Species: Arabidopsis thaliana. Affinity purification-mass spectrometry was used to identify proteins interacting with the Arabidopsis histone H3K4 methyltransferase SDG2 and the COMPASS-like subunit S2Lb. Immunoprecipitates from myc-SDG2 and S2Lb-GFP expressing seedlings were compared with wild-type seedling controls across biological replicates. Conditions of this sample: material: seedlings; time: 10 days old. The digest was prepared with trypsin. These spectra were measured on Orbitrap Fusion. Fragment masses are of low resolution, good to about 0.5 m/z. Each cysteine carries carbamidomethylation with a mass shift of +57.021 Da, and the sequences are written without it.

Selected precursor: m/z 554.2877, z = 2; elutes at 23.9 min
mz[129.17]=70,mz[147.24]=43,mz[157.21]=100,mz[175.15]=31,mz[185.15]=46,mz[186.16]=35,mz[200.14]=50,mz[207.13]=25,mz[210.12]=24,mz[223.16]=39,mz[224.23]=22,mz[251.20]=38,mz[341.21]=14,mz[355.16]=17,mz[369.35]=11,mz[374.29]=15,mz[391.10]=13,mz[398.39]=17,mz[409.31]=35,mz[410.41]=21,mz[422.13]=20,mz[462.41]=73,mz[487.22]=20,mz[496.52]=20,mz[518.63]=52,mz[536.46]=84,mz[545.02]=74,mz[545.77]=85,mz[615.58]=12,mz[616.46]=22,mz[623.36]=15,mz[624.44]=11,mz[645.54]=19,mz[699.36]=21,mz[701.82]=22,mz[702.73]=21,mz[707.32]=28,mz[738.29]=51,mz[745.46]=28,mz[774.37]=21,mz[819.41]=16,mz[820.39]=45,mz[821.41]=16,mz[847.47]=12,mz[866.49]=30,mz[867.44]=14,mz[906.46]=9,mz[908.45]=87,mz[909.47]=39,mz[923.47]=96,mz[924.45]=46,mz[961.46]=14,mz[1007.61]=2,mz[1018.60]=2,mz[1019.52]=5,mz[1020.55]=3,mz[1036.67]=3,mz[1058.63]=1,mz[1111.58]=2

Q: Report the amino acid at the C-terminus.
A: That is lysine (K).

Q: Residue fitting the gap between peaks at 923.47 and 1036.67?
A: A residue mass of 113.08, that of leucine or isoleucine (L/I), matches the observed gap of 113.20.

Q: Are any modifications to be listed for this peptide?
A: No, nothing to report.

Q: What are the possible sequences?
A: ALGKDVDFDK
How sure: firm, 99%

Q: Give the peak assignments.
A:
129.17 y1-H2O
147.24 y1
157.21 a2
185.15 b2
409.31 y3
462.41 y8++
545.77 precursor-H2O++
623.36 y5
699.36 b7
738.29 y6
866.49 y7
867.44 y7 isotope
906.46 y8-NH3
923.47 y8
924.45 y8 isotope
961.46 b9
1018.60 y9-H2O
1019.52 y9-NH3
1020.55 y9-NH3 isotope
1036.67 y9

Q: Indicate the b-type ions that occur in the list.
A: b2, b7 and b9.